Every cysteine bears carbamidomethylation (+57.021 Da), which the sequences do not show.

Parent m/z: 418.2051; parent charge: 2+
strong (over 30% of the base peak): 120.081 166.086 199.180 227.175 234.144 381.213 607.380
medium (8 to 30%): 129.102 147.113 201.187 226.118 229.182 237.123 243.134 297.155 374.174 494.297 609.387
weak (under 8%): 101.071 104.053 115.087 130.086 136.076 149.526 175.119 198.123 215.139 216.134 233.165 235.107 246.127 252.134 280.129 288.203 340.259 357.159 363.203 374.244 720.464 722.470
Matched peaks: y1+ +F 166.086 | y2+ +A 237.123 | b2+ +IE 243.134 | b3+ +M 374.174 | a2+ 215.139 | int PQA 297.155 | int MPQ 357.159 | immonium Q 101.071 | immonium M 104.053 | immonium F 120.081
Best candidate: IEMPQAF
Confidence: 0.95
Monoisotopic mass: 834.3946 Da
Bonds covered: 4 of 6
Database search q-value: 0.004
Measured neutral mass: 834.396 Da
Peptide ends: one end was not made by the enzyme

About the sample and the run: Digestion was done with trypsin. Data were collected with HCD fragmentation on Orbitrap Fusion.